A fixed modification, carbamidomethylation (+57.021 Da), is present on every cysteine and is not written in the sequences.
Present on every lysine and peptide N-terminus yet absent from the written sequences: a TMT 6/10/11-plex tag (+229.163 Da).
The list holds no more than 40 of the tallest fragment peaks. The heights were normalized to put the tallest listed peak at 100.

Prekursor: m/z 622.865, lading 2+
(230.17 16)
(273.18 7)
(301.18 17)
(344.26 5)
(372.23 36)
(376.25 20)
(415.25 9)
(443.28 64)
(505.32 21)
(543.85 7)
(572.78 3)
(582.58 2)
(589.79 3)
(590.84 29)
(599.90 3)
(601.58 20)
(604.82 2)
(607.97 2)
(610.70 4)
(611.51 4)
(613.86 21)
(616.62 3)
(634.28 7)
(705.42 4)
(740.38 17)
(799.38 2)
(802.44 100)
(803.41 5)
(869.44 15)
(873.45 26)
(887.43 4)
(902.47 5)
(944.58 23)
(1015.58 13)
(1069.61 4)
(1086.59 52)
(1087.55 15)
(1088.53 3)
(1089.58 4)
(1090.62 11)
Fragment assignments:
mz,ion
376.25,y1 +K
505.32,y2 +E
634.28,y3 +E
705.42,y4 +A
873.45,y6 +PA
944.58,y7 +A
301.18,b1 +A
372.23,b2 +A
611.51,b5 +PAA
740.38,b6 +E
869.44,b7 +E
273.18,a1
344.26,a2
613.86,precursor-H2O++
Top hit: AAPAAEEK
Est. probability: 0.80
Also possible: AAAPAEEK, 0.20
Precursor neutral mass: 1243.715 Da

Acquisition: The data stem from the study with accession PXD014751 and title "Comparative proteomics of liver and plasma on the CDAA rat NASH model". The sample was obtained from Rattus norvegicus. Cleaved with trypsin. Which instrument and fragmentation? Orbitrap Fusion Lumos and CID. Fragment masses are of low resolution, good to about 0.5 m/z.